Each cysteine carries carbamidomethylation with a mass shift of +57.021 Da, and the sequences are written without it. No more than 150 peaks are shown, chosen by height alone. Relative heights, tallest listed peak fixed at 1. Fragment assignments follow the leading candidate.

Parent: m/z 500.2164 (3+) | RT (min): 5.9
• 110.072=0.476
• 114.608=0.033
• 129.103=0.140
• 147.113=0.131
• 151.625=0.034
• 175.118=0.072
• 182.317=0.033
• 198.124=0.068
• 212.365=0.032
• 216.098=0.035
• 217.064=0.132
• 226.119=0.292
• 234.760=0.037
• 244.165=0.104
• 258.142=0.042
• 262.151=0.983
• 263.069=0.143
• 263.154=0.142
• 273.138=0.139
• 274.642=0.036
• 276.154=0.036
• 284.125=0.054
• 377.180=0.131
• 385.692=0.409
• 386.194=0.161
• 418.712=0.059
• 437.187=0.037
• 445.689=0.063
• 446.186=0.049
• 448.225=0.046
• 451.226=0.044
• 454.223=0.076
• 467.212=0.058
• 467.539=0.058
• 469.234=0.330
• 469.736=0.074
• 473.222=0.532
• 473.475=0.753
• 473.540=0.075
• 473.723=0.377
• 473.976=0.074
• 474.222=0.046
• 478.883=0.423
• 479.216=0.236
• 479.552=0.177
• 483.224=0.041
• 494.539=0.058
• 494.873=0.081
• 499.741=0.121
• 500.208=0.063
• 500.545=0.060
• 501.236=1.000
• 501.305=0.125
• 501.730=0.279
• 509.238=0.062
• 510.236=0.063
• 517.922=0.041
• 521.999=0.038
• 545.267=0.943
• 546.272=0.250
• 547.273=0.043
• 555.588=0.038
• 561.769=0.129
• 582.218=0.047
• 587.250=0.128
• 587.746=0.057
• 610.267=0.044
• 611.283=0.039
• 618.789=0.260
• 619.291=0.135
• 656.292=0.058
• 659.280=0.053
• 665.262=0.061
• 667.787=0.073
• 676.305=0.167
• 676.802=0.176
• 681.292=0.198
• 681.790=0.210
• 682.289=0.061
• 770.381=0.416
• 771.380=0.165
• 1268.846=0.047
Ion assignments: y1 at 175.118 | y2 at 262.151 | y3 at 377.180 | y5 at 545.267 | y5 2+ at 273.138 | y7 at 770.381 | y7 2+ at 385.692 | y8 2+ at 454.223 | y10 2+ at 561.769 | y11 2+ at 618.789 | y12 2+ at 676.305 | b2 at 263.069 | y4-NH3 2+ at 216.098 | y12-NH3 2+ at 667.787 | b6-CH4SO at 665.262 | precursor-CH4SO 3+ at 478.883 | precursor-NH3 3+ at 494.539 | internal PQ-CO at 198.124 | internal PQ at 226.119 | internal PAD at 284.125 | internal PQPAD at 509.238 | imm(H) at 110.072 | y2 isotope at 263.154 | y7 2+ isotope at 386.194 | precursor-CH4SO 3+ isotope at 479.216 | precursor-CH4SO 3+ 2nd isotope at 479.552 | precursor-NH3 3+ isotope at 494.873 | y5 isotope at 546.272 | y5 2nd isotope at 547.273 | y11 2+ isotope at 619.291 | y12 2+ isotope at 676.802 | y7 isotope at 771.380
Proposed peptide: M(+15.99)DNSQHPQPADSR
Confidence: 99%
Modified residues: oxidation on M1 | Calculated mass: 1497.6267 Da | Intensity explained: 53% | Cleavages seen: 9 of 12 | Protein match: DNA topoisomerase 3-alpha (TOP3A, Q13472) | Protein's organism: Homo sapiens | Observed mass: 1497.627 Da | Residues whose order the peaks leave open: S4-Q5, P7-Q8, P9-A10

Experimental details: The sample derives from Homo sapiens. Recorded for this sample: strain: U2OS; treatment: hydroxyurea; time: 24 h; extract: His10-SUMO-2 conjugate purification (denaturing). For digestion, trypsin was used. Fragmentation = HCD.